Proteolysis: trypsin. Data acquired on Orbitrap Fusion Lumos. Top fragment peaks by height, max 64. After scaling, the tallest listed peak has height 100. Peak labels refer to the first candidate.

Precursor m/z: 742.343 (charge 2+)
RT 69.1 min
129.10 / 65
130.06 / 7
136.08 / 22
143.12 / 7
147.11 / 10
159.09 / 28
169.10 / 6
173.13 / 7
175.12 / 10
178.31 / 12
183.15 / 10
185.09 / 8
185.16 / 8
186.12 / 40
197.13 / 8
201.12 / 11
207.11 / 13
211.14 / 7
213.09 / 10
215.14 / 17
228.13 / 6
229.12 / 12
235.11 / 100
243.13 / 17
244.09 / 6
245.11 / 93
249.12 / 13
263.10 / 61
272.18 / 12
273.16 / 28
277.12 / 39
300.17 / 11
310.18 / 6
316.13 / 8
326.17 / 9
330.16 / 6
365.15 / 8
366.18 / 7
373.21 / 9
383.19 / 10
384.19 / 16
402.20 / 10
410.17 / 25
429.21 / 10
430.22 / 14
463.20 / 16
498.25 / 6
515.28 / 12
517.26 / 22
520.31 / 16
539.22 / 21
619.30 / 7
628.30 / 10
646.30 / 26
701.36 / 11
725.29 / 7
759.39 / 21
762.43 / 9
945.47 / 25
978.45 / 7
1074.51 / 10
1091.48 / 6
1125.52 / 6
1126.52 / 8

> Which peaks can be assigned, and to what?
159.09,immonium W
186.12,int GK
215.14,int LE-CO
235.11,a2
243.13,int LE
245.11,y2
249.12,int FE-CO
263.10,b2
273.16,int SGK
277.12,int FE
316.13,int EW
330.16,int LES
373.21,y3
402.20,int ESGK
410.17,b3
429.21,int EWL
463.20,int FEW
517.26,y5
539.22,b4
628.30,y6-H2O
646.30,y6
725.29,b5
759.39,y7
945.47,y8
1074.51,y9

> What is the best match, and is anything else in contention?
DFFEWLESGKPE (0.99)

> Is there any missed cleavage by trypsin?
No.

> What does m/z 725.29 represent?
Peak at m/z 725.29, assigned b5: the first 5 residues (DFFEW), charge 1+.

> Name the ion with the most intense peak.
The m/z 235.11 peak is a2, meaning the first 2 residues (DF), charge 1+, minus CO.

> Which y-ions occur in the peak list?
y2, y3, y5, y6, y7, y8 and y9.